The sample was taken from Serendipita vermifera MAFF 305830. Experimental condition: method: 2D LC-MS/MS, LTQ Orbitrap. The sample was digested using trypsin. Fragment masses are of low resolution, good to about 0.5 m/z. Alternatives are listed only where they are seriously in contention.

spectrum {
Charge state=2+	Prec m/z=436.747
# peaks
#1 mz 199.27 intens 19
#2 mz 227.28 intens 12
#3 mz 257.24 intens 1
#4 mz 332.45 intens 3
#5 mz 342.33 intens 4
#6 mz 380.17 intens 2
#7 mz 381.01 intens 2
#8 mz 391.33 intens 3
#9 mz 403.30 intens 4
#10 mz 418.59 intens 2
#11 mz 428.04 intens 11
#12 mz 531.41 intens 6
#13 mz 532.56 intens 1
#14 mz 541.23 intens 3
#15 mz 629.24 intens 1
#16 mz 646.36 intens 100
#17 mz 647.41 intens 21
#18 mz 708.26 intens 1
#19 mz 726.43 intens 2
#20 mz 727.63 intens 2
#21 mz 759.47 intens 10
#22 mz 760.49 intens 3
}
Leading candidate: ILDQAGQK
Confidence in the match: 0.99
Monoisotopic mass: 871.4763 Da | Intensity explained: 94% | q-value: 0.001 | Order not fixed by the main ion series: G6-Q7
Peak labels: 199.27 -> a2 | 227.28 -> b2 | 257.24 -> y2-H2O | 332.45 -> y3 | 342.33 -> b3 | 403.30 -> y4 | 428.04 -> precursor-H2O^2 | 531.41 -> y5 | 532.56 -> y5 isotope | 541.23 -> b5 | 646.36 -> y6 | 647.41 -> y6 isotope | 726.43 -> b7 | 759.47 -> y7 | 760.49 -> y7 isotope